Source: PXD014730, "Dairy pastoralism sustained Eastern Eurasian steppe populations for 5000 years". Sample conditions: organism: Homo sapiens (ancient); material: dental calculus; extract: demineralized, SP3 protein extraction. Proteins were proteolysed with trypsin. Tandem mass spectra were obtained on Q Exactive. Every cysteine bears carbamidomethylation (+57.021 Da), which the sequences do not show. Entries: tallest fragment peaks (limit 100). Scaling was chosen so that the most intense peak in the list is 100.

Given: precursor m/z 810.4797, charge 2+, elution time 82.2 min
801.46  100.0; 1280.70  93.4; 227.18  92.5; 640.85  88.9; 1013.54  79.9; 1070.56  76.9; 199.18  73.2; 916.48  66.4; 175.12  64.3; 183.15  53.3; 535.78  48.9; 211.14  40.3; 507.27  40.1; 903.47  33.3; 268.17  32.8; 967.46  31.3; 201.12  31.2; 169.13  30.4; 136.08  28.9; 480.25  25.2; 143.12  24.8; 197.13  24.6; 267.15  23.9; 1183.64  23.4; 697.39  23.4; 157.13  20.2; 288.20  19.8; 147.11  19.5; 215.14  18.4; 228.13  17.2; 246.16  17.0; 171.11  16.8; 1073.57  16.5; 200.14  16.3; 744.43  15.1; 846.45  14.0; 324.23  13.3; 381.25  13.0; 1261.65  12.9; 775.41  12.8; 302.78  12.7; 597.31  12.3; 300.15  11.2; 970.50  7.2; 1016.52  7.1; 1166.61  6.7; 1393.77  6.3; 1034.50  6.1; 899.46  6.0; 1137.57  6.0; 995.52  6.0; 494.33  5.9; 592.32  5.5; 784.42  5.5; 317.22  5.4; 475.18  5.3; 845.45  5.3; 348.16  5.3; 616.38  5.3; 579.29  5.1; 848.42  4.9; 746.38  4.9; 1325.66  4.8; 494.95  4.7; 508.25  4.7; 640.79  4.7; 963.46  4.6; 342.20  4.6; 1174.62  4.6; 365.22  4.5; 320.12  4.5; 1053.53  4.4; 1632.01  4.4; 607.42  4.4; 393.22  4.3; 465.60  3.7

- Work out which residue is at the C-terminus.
  Arginine, i.e. R.

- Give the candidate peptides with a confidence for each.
  IILPLGPDGGASQILR (confidence 99%)

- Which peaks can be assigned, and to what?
  143.12 = LG-CO internal | 171.11 = LG internal | 175.12 = y1 | 183.15 = LP-CO internal | 199.18 = a2 | 211.14 = LP internal | 227.18 = b2 | 268.17 = PLG internal | 288.20 = y2 | 324.23 = ILP internal | 365.22 = PLGP internal | 381.25 = LPLG internal | 480.25 = PLGPD internal | 507.27 = y10²⁺ | 535.78 = y11²⁺ | 592.32 = y12²⁺ | 607.42 = b6 | 616.38 = y5 | 640.85 = y13²⁺ | 697.39 = y14²⁺ | 744.43 = y7 | 784.42 = y8-NH3 | 801.46 = y8 | 899.46 = y9-NH3 | 916.48 = y9 | 995.52 = y10-H2O | 1013.54 = y10 | 1053.53 = y11-NH3 | 1070.56 = y11 | 1166.61 = y12-NH3 | 1183.64 = y12 | 1280.70 = y13 | 1393.77 = y14

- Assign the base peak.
  m/z 801.46: y8, the last 8 residues (GGASQILR), charge 1+.

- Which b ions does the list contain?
  b2 and b6.